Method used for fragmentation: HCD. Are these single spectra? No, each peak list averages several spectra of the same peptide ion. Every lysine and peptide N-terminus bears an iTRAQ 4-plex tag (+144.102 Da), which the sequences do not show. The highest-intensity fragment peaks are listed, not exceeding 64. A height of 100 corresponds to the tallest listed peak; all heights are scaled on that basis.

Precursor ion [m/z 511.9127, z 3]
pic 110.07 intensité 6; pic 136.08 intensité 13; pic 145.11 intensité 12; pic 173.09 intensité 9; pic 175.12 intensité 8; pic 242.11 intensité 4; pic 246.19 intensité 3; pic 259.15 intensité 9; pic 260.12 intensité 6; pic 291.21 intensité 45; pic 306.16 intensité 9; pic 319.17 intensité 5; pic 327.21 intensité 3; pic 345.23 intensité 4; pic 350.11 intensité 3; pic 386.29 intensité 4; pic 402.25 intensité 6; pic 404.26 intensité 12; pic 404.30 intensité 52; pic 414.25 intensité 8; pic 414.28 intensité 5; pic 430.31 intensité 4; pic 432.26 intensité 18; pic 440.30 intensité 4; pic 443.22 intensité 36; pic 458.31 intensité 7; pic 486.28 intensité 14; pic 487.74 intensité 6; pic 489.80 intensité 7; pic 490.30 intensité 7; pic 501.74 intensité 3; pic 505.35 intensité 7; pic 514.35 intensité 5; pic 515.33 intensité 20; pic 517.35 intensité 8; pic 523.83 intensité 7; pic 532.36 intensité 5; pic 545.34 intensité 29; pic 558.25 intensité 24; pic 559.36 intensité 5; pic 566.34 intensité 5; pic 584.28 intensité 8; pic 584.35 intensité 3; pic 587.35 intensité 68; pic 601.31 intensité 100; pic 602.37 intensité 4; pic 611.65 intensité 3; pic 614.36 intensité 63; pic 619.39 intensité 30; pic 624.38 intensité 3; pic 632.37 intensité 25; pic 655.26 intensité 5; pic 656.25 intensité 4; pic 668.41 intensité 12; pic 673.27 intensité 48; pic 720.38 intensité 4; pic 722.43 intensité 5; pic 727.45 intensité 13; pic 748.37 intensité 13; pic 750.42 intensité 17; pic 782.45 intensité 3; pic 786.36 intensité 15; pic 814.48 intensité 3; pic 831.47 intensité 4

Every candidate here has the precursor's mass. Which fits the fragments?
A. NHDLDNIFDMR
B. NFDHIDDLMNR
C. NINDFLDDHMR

C (NINDFLDDHMR).

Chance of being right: 99%
What each peak is:
| m/z | ion |
|---|---|
| 175.12 | y(1) |
| 306.16 | y(2) |
| 443.22 | y(3) |
| 558.25 | y(4) |
| 673.27 | y(5) |
| 786.36 | y(6) |
| 259.15 | b(1) |
| 486.28 | b(3) |
| 601.31 | b(4) |
| 748.37 | b(5) |
| 655.26 | y(5)-H2O |
| 656.25 | y(5)-NH3 |
| 584.28 | b(4)-NH3 |
| 720.38 | a(5) |
| 110.07 | immonium H |
| 145.11 | cleaved tag |